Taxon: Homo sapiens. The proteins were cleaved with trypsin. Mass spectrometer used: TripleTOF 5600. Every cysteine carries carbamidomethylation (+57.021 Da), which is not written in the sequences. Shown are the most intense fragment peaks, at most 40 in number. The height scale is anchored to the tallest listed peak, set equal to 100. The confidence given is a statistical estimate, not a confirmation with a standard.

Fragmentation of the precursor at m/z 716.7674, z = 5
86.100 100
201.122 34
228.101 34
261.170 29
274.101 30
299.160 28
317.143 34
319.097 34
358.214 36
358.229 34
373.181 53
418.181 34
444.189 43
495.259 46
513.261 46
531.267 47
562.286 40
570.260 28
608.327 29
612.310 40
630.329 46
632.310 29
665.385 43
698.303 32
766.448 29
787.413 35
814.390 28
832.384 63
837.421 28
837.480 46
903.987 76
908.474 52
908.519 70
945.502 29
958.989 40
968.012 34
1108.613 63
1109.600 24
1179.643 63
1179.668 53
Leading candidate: SACVLVSDILGSATGDVQPTMNAIASLAATGLHPGGK (high, 90%)
PTMs: only the fixed ones | Elemental formula: C152H255N43O52S2 | Error: -1.9 ppm | Cleavages seen: 11 of 36 | Protein's organism: Homo sapiens | Measured neutral mass: 3578.801 Da | Residues whose order the peaks leave open: S1-V4, S7-D8, I9-V17, P19-I24, S26-T30, G31-L32, P34-K37
Identified fragments: 317.143 (int. GSAT); 358.214 (y4); 418.181 (b4); 444.189 (int. PTMN); 495.259 (y5); 531.267 (b5); 612.310 (b6-H2O); 630.329 (b6); 665.385 (y7); 814.390 (b8-H2O); 832.384 (b8); 903.987 (y19 2+); 958.989 (y20-H2O 2+); 968.012 (y20 2+); 1108.613 (y12); 1179.643 (y13)